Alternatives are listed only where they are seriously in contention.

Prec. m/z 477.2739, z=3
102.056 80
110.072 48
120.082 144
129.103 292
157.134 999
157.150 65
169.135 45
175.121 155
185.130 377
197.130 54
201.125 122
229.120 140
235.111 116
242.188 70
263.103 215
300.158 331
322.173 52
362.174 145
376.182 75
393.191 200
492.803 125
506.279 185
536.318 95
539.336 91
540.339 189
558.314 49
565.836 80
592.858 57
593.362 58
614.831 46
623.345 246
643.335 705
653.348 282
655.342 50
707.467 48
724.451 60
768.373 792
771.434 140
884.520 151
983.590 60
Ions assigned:
157.13  a(2)
643.34  y(5)
185.13  b(2)
300.16  b(3)
623.35  y(10)(2+)
263.10  internal DF
175.12  y(1)
884.52  b(8)
362.17  internal DFV
120.08  immonium F
771.43  y(6)
229.12  internal LD
201.13  internal LD-CO
235.11  internal FS
565.84  y(9)(2+)
242.19  internal LK
983.59  y(8)
322.17  y(5)(2+)
110.07  immonium H
614.83  y(10)-NH3(2+)
Ranking:
- ALDFVLKPFSHR - 99%
Molecular formula: C68H104N18O16 | Precursor mass error: +8.5 ppm | Cleavages seen: 7 of 11 | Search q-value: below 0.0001 | Observed mass: 1428.800 Da

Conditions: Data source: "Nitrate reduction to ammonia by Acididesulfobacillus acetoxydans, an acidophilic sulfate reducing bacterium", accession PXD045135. The specimen is from Acididesulfobacillus acetoxydans. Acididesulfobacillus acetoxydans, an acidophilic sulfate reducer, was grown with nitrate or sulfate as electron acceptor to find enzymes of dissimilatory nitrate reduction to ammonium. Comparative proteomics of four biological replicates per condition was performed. The sample: strain: DSM 29876; material: cells; medium: anoxic basal medium with glycerol and yeast extract; time: mid-exponential phase; treatment: nitrate as electron acceptor (20 mM nitrate). The proteins were cleaved with trypsin. Note that the data were acquired on Orbitrap Exploris 480 with HCD fragmentation.